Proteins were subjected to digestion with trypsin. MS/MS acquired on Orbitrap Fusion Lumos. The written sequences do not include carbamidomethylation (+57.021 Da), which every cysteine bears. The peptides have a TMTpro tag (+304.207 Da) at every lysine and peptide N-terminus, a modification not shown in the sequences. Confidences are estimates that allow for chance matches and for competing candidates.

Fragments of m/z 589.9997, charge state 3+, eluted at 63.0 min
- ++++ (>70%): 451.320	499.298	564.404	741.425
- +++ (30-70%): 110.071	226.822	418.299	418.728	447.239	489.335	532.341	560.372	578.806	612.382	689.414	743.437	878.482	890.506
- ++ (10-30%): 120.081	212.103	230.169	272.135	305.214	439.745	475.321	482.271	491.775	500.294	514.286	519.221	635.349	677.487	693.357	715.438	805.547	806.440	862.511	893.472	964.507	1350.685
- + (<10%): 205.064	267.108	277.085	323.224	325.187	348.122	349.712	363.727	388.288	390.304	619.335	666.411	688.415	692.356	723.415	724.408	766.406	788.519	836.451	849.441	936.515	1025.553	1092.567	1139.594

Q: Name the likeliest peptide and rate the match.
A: LGGPNFHEIPINR
Certainty: confident

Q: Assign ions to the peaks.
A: y4+ 499.298 | y5+ 612.382 | y6+ 741.425 | y7+ 878.482 | y7++ 439.745 | y8+ 1025.553 | y9+ 1139.594 | y12+ 1350.685 | b1+ 418.299 | b2+ 475.321 | b3+ 532.341 | b5+ 743.437 | b6+ 890.506 | b7++ 514.286 | b8++ 578.806 | b9++ 635.349 | y2-NH3+ 272.135 | y4-NH3+ 482.271 | y6-H2O+ 723.415 | a1+ 390.304 | a5+ 715.438 | a6+ 862.511 | internal-PN 212.103 | internal-HE 267.108 | internal-PIN 325.187 | immonium H 110.071 | immonium F 120.081 | whole tag 305.214

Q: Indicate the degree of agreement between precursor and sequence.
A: The m/z should be 589.9990 in theory, so the error is +1.1 ppm.

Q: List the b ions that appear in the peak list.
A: b1, b2, b3, b5, b6, b7, b8 and b9.

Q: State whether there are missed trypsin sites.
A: Count: 0.